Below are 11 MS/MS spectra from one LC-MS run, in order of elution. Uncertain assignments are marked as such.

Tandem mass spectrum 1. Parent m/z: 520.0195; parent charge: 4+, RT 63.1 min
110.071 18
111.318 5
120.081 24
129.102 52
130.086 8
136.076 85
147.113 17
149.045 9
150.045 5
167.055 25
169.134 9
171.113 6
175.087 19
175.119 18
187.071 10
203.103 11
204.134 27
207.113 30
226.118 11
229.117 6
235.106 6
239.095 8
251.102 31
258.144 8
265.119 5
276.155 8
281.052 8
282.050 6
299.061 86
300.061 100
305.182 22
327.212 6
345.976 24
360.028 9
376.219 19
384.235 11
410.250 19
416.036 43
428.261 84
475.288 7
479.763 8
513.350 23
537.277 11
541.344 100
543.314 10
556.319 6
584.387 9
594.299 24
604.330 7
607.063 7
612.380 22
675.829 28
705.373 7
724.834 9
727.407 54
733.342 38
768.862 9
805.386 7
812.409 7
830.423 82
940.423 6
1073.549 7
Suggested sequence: RIGTLADYNE[Methyl]KPED[Methyl]AATGK
Assignment confidence: very weak
Runners-up: RIGTLADYNEKPE[Methyl]D[Methyl]AATGK - very weak; RIGTLADYNEK[Methyl]PED[Methyl]AATGK - very weak; RIGTLADYNE[Methyl]KPE[Methyl]DAATGK - very weak
Too few site-determining ions to place the modification firmly.
Neutral mass: 2076.049 Da
Annotation, assuming the first:
mz,ion
147.113,y1
204.134,y2
305.182,y3
376.219,y4
1073.549,y10
537.277,y10(2+)
594.299,y11(2+)
675.829,y12(2+)
733.342,y13(2+)
768.862,y14(2+)
327.212,b3
428.261,b4
541.344,b5
612.380,b6
727.407,b7
129.102,y1-H2O
130.086,y1-NH3
724.834,y13-NH3(2+)
410.250,b4-H2O
513.350,a5
584.387,a6
171.113,internal-IG
187.071,internal-AD
136.076,immonium Y

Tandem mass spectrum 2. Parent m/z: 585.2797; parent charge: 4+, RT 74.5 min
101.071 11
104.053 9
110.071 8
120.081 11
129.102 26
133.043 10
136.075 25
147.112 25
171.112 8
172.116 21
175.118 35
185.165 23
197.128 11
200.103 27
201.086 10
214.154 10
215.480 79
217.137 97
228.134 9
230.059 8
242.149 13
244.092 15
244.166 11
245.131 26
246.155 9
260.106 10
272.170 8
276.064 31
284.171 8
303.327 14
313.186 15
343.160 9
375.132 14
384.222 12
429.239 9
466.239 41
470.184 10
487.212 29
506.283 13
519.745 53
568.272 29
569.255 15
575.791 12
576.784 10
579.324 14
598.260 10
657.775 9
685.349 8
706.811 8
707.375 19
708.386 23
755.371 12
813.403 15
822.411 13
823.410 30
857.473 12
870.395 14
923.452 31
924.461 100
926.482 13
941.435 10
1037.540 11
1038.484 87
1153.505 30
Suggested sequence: DKDQVVQIVC[Carbamidomethyl]DPADNT[Formyl]EVHK
Assignment confidence: strong
Modified residues: carbamidomethylation on C10 and formylation on T16
Precursor error: -0.4 ppm
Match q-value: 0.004
Neutral mass: 2337.090 Da
Stretches of unproven order: D1-Q4, V9-C10, N15-V18
Annotation:
mz,ion
147.112,y1
284.171,y2
755.371,y6
870.395,y7
941.435,y8
1038.484,y9
519.745,y9(2+)
1153.505,y10
706.811,y12(2+)
487.212,b4
685.349,b6
813.403,b7
926.482,b8
129.102,y1-H2O
470.184,b4-NH3
568.272,b5-H2O
569.255,b5-NH3
343.160,internal-DQV
375.132,internal-VC[Carbamidomethyl]D
101.071,immonium Q
110.071,immonium H
133.043,immonium C(cam)

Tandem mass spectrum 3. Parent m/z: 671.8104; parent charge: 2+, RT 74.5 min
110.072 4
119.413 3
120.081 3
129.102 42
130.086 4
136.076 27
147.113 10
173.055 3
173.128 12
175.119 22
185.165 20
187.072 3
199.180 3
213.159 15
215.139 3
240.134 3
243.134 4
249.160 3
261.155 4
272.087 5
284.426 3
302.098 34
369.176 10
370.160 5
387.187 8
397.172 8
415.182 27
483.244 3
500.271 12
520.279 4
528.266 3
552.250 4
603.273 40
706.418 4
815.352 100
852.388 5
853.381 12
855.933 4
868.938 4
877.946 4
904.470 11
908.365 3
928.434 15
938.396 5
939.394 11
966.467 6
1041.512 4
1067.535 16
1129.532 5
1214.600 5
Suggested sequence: N[Deamidated]GELLPDSPEDR
Assignment confidence: very strong
Modified residues: deamidation on N1
Precursor error: +1.0 ppm
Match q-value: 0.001
Neutral mass: 1341.606 Da
Stretches of unproven order: N1-G2, P6-D7, S8-D11
Annotation:
mz,ion
175.119,y1
603.273,y5
815.352,y7
928.434,y8
1041.512,y9
173.055,b2
302.098,b3
415.182,b4
528.266,b5
397.172,b4-H2O
387.187,a4
500.271,a5
187.072,internal-GE
215.139,internal-EL-CO
243.134,internal-EL

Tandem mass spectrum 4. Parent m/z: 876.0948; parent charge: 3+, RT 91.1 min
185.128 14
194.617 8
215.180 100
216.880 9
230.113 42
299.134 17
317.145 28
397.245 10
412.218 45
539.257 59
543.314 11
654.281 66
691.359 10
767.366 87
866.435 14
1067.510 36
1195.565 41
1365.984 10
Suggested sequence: TQSILTQSQQSTQGASNVLN[Deamidated]NYSR
Assignment confidence: strong
Modified residues: deamidation on N20
Precursor error: -0.2 ppm
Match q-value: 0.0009
Neutral mass: 2625.263 Da
Stretches of unproven order: T1-Q2, T6-Q13, G14-A15, S16-N17, N21-R24
Annotation:
mz,ion
539.257,y4
654.281,y5
767.366,y6
866.435,y7
1067.510,y9
1195.565,y11
230.113,b2
317.145,b3
543.314,b5
299.134,b3-H2O
412.218,b4-H2O

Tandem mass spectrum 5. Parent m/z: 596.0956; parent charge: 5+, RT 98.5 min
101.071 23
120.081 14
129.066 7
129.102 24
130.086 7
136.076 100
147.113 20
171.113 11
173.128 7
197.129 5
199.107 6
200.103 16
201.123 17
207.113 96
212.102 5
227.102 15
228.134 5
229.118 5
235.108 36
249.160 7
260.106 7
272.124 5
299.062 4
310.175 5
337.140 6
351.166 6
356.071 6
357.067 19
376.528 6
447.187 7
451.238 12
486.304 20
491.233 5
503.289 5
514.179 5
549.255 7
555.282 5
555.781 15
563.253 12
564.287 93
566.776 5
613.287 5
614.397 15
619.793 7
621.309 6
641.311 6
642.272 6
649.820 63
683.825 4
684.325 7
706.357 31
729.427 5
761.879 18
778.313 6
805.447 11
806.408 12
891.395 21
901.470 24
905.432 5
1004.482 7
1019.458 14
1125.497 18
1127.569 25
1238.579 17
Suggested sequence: no peptide assigned
Neutral mass: 2975.442 Da

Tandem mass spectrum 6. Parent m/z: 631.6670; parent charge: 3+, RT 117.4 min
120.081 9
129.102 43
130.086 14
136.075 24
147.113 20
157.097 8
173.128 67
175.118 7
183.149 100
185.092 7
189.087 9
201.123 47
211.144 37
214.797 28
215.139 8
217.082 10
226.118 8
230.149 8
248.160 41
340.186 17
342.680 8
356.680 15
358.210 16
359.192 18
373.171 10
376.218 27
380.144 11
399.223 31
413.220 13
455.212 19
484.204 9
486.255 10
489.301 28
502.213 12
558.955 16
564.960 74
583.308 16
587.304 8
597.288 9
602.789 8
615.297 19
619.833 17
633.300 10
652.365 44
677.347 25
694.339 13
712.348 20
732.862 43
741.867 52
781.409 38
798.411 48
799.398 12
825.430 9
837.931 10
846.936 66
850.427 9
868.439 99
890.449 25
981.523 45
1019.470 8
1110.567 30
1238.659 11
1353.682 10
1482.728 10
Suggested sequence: ISPIEDKEISDYLKN[Deamidated]K
Assignment confidence: strong
Modified residues: deamidation on N15
Precursor error: +0.7 ppm
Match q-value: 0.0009
Neutral mass: 1891.979 Da
Stretches of unproven order: D11-N15
Annotation:
mz,ion
147.113,y1
781.409,y6
868.439,y7
981.523,y8
1110.567,y9
1238.659,y10
619.833,y10(2+)
1353.682,y11
677.347,y11(2+)
1482.728,y12
741.867,y12(2+)
798.411,y13(2+)
846.936,y14(2+)
564.960,y14(3+)
890.449,y15(2+)
201.123,b2
129.102,y1-H2O
130.086,y1-NH3
850.427,y7-H2O
732.862,y12-H2O(2+)
837.931,y14-H2O(2+)
173.128,a2
157.097,internal-SP-CO
183.149,internal-PI-CO
185.092,internal-SP
211.144,internal-PI
340.186,internal-PIE
373.171,internal-EDK
455.212,internal-PIED
486.255,internal-IEDK
502.213,internal-EDKE
583.308,internal-PIEDK
712.348,internal-PIEDKE
136.075,immonium Y

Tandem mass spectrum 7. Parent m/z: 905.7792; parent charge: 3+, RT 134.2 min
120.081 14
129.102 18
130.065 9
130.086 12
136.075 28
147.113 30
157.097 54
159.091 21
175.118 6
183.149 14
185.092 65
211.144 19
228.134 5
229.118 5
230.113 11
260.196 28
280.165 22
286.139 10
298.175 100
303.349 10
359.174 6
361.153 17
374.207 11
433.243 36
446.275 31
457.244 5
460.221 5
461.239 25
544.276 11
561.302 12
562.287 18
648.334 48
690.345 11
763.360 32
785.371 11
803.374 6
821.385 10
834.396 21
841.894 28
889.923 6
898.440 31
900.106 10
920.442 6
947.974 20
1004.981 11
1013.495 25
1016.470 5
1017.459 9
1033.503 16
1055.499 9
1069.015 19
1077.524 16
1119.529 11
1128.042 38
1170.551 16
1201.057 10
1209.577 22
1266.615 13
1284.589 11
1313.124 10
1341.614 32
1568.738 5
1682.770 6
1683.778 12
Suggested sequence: SPLYTQMVLNN[Deamidated]VGQYAATPGSDFLK
Assignment confidence: weak
Runners-up: SPLYTQMVLN[Deamidated]NVGQYAATPGSDFLK - very weak; SPLYTQMVLNNVGQ[Deamidated]YAATPGSDFLK - very weak
Too few site-determining ions to place the modification firmly.
Neutral mass: 2714.316 Da
Annotation, assuming the first:
mz,ion
147.113,y1
260.196,y2
1568.738,y15
1682.770,y16
841.894,y16(2+)
898.440,y17(2+)
947.974,y18(2+)
1013.495,y19(2+)
1077.524,y20(2+)
1128.042,y21(2+)
1209.577,y22(2+)
185.092,b2
298.175,b3
461.239,b4
562.287,b5
690.345,b6
821.385,b7
920.442,b8
129.102,y1-H2O
130.086,y1-NH3
648.334,y6-H2O
889.923,y17-NH3(2+)
1004.981,y19-NH3(2+)
1069.015,y20-NH3(2+)
1119.529,y21-NH3(2+)
1201.057,y22-NH3(2+)
280.165,b3-H2O
544.276,b5-H2O
803.374,b7-H2O
157.097,a2
433.243,a4
900.106,prec-NH3(3+)
183.149,internal-PL-CO
211.144,internal-PL
228.134,internal-LN
230.113,internal-TQ
359.174,internal-QMV
361.153,internal-TQM
374.207,internal-PLY
460.221,internal-TQMV
120.081,immonium F
136.075,immonium Y

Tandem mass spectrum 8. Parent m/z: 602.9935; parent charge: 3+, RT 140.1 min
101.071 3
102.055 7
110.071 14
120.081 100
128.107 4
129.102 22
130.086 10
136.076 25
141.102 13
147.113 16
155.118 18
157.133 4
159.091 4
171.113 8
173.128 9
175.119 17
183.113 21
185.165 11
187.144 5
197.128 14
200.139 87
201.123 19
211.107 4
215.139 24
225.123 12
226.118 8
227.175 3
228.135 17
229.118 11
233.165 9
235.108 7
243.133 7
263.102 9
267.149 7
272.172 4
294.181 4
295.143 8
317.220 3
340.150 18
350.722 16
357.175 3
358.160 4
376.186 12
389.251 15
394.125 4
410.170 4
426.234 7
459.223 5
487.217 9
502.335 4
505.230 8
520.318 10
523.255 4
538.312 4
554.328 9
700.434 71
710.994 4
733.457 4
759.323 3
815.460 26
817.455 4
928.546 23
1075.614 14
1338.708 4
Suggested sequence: no confident match
Neutral mass: 1805.959 Da

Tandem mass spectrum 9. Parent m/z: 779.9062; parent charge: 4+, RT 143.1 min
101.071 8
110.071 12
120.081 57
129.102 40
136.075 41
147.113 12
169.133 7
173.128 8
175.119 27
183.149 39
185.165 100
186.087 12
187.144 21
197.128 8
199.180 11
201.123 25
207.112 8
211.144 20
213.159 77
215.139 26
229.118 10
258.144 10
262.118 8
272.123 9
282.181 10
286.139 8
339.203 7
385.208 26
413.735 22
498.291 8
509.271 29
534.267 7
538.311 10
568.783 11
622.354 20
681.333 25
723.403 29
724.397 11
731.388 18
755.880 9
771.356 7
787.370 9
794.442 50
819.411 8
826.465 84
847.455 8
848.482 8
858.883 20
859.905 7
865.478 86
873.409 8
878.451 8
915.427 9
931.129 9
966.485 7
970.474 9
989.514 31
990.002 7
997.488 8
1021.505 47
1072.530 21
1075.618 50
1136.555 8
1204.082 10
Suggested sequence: VLLDGVIDGQLDGAHM[Oxidation]LAGQPLAATIGFGTK with a sodium ion in place of a proton (+21.982 Da) (unlocalised)
Assignment confidence: very weak
Neutral mass: 3115.596 Da
Annotation:
mz,ion
147.113,y1
509.271,y5
622.354,y6
723.403,y7
794.442,y8
865.478,y9
1075.618,y11
538.311,y11(2+)
997.488,y20(2+)
1204.082,y24(2+)
931.129,y28(3+)
213.159,b2
498.291,b5
1021.505,b20(2+)
129.102,y1-H2O
185.165,a2
183.149,internal-PL-CO
186.087,internal-GQ
187.144,internal-TI-CO
197.128,internal-TI-H2O
201.123,internal-LD-CO
211.144,internal-PL
215.139,internal-TI
229.118,internal-LD
262.118,internal-GFG
272.123,internal-DGV
282.181,internal-PLA
286.139,internal-LDG
339.203,internal-QPL
385.208,internal-LDGV
101.071,immonium Q
110.071,immonium H
120.081,immonium F

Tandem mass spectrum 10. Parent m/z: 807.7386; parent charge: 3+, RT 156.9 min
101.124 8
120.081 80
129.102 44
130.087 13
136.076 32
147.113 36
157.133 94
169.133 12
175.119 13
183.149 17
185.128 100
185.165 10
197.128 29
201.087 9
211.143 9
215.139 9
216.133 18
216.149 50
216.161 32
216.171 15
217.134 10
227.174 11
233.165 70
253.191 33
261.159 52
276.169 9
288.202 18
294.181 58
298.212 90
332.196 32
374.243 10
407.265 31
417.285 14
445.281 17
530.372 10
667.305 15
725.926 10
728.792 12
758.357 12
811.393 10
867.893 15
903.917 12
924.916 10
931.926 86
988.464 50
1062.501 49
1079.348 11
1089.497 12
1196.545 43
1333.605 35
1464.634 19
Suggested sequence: ALLFLGAGNVMHAMDDELDIFK at M+1
Assignment confidence: very strong
Modified residues: none
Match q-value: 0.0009
Neutral mass: 2420.194 Da (M+1 peak)
Stretches of unproven order: A1-L2, G6-A7, G8-V10, A13-D19
Annotation:
mz,ion
147.113,y1
294.181,y2
407.265,y3
1196.545,y10
1333.605,y11
667.305,y11(2+)
1464.634,y12
867.893,y15(2+)
931.926,y17(2+)
988.464,y18(2+)
185.128,b2
298.212,b3
445.281,b4
129.102,y1-H2O
130.087,y1-NH3
276.169,y2-H2O
157.133,a2
417.285,a4
227.174,internal-LL
233.165,internal-LF-CO
261.159,internal-LF
374.243,internal-LLF
120.081,immonium F

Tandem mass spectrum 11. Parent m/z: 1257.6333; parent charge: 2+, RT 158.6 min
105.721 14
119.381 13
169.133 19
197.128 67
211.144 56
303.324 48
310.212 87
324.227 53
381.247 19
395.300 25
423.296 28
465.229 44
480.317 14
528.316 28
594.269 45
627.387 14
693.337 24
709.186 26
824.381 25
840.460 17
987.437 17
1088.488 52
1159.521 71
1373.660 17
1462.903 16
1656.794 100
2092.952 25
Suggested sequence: VPLIGFSGSPWTLATYM[Oxidation]VE[Methyl]GGSSK
Assignment confidence: very weak
Neutral mass: 2513.252 Da
Annotation:
mz,ion
824.381,y8
987.437,y9
1088.488,y10
1159.521,y11
1373.660,y13
1656.794,y15
197.128,b2
310.212,b3
423.296,b4
480.317,b5
627.387,b6
840.460,b9-H2O
169.133,a2
395.300,a4
211.144,internal-PL
324.227,internal-PLI
381.247,internal-PLIG
528.316,internal-PLIGF

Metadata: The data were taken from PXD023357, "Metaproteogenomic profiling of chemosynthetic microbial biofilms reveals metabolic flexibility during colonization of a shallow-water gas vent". Recorded for this sample: organism: microbial mat metagenome (Epsilon- and Gammaproteobacteria); material: filamentous microbial biofilm; setting: shallow-water marine gas vent, about 3 m depth; extract: total protein, Laemmli buffer and urea, in-gel trypsin digest; method: label-free nanoLC-MS/MS, C18, Q Exactive HF, data-dependent acquisition. Protease for the digest: trypsin.